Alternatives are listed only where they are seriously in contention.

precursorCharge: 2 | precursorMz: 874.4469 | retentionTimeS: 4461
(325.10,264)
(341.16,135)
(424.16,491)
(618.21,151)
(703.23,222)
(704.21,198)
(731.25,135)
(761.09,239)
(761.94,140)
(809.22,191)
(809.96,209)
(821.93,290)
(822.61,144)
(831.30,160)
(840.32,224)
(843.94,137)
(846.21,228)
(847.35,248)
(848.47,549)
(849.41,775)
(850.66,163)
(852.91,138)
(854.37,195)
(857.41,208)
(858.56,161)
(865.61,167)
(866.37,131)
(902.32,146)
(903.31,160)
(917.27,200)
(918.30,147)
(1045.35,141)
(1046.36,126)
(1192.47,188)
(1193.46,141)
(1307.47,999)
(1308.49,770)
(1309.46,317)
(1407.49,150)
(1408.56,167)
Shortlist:
- (+57.02)-AVLSQFQADLDNLEK (very likely, 85%)
Mods: carbamidomethylation on the N-terminus | Matched intensity: 31% | Bonds covered: 8 of 14 | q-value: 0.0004 | Precursor neutral mass: 1746.879 Da
Annotated peaks:
m/z 618.21: y5
m/z 731.25: y6
m/z 846.21: y7
m/z 424.16: y7^2
m/z 917.27: y8
m/z 1045.35: y9
m/z 1192.47: y10
m/z 1407.49: y12
m/z 761.09: y13^2
m/z 341.16: b3
m/z 703.23: b6
m/z 831.30: b7
m/z 902.32: b8
m/z 865.61: prec-H2O^2
m/z 918.30: y8+i
m/z 1193.46: y10+i

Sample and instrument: Protein cleavage by trypsin. The fragments were produced by CID. Low-resolution MS/MS; allow 0.5 m/z on fragment masses.